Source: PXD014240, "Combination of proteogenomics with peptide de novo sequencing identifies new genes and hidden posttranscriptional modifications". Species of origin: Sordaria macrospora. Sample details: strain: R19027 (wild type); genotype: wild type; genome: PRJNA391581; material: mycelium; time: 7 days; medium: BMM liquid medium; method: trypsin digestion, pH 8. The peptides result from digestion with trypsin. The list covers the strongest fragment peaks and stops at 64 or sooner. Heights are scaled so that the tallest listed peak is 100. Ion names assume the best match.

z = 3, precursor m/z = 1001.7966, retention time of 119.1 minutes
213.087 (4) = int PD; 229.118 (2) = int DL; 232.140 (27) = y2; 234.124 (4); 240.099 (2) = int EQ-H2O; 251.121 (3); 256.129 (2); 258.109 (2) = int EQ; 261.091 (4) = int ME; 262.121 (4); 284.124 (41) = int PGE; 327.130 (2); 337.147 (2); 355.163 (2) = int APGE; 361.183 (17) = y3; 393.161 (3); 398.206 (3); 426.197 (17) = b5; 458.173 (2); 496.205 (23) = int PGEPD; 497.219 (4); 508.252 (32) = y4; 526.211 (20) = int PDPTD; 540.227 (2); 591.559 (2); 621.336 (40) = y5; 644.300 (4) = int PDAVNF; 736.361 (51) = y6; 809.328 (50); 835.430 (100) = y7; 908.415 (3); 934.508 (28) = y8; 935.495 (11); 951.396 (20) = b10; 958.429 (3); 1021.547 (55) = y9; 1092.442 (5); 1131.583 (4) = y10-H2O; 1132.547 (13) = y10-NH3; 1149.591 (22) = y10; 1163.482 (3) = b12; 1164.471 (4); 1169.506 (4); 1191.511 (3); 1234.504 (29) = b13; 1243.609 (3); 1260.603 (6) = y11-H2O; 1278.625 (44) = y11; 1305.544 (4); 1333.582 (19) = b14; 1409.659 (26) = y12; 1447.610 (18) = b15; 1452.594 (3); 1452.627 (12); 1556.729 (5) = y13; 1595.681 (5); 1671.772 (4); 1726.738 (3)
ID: AAPGEPDPTDPDAVNFMEQSVVDLFEGR
Probability correct: 99%
Runners-up: none
Modifications: none | Chemical formula: C130H195N33O47S | Calculated monoisotopic mass: 3002.3604 Da | Share of listed intensity explained: 82% | Cleavages seen: 17 of 27 | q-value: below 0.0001